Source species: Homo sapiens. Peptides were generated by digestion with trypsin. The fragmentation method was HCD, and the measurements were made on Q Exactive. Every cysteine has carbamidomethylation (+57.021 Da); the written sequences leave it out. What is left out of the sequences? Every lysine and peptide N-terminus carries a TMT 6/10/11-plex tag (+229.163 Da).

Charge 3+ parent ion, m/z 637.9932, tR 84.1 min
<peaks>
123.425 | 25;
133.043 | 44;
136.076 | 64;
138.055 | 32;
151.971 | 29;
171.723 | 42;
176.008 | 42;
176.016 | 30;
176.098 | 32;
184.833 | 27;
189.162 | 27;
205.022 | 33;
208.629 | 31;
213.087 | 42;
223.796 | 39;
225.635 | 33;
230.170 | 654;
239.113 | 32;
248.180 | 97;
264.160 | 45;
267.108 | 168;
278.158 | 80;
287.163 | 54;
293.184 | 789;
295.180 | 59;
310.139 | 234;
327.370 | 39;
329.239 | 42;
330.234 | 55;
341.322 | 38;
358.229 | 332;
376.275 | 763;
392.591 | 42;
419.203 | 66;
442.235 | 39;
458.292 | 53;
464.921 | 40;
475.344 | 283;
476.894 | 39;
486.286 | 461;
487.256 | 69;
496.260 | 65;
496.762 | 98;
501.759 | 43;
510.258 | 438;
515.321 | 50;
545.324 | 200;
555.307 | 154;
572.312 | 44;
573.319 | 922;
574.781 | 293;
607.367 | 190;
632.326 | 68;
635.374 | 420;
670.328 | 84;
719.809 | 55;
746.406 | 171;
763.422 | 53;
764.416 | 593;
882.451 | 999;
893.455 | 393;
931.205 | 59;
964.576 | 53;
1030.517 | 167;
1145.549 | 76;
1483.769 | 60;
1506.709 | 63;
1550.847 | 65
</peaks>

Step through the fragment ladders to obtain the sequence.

Precursor m/z 637.9932 at 3+ works out to 1910.958 Da neutral mass.

y ladder, read from the C-terminal end, beginning with water plus a proton (19.018):
y1 376.275: +357.257 = K(+229.16)
y2 475.344: +99.069 = V
y3 635.374: +160.030 = C(+57.02)
y4 764.416: +129.042 = E
y5 893.455: +129.039 = E
y6 1030.517: +137.062 = H
y7 1145.549: +115.032 = D
Interval from the last y ion to the full peptide (MH+): 766.42 = a gap, not read here

b ions read from the N-terminal end; the starting point is a proton (1.007):
b1 358.229: +357.222 = Q with the terminal +229.16
b2 486.286: +128.057 = Q
b3 573.319: +87.033 = S
b 882.451: +309.132 = a gap, not read here

Joining the ladders at b 573.319 and y 1145.549: 194.10 = a gap consistent with P + P

So far the sequence reads QQS<194.10>DHEECVK, with masses in place of the unread parts.

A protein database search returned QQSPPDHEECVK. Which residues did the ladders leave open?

PP weighs 194.106, for the gap of 194.10.
Whole peptide: calculated 1910.956 Da, measured 1910.958.

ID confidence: 99%
Fragment matches:
376.275: y1
475.344: y2
635.374: y3
764.416: y4
893.455: y5
1030.517: y6
1145.549: y7
670.328: y9++
358.229: b1
486.286: b2
573.319: b3
882.451: b6
510.258: b7++
574.781: b8++
746.406: y4-H2O
555.307: b3-H2O
330.234: a1
458.292: a2
545.324: a3
213.087: int(PD)
239.113: int(HE-CO)
267.108: int(HE)
310.139: int(PPD)
133.043: imm(C(cam))
230.170: intact tag